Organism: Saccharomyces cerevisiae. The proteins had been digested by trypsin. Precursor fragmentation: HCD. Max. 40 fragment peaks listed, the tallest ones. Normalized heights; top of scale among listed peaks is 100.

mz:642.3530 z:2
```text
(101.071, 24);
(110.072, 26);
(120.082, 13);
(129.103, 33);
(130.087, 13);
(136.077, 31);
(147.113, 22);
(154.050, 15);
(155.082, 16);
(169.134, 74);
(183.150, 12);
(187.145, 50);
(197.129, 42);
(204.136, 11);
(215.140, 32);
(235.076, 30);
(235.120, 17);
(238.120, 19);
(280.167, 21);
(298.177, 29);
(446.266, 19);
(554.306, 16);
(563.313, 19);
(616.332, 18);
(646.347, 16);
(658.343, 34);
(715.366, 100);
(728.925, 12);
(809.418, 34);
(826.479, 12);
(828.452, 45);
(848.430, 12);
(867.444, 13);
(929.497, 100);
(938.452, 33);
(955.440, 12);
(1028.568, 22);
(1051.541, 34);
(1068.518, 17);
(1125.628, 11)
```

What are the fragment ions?
715.366 → y7
929.497 → y9
828.452 → y8
658.343 → y6
129.103 → y1-H2O
298.177 → int. PVT
1028.568 → y10
147.113 → y1
280.167 → int. PVT-H2O
238.120 → b3-H2O
446.266 → y4
563.313 → y11++
554.306 → y11-H2O++
130.087 → y1-NH3
1125.628 → y11

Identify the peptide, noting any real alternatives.
ASPVTLGPDGIEK
Confidence in the match: fairly confident, 90%

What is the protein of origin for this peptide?
Malate dehydrogenase, mitochondrial (MDH1, P17505), residues 286 to 298.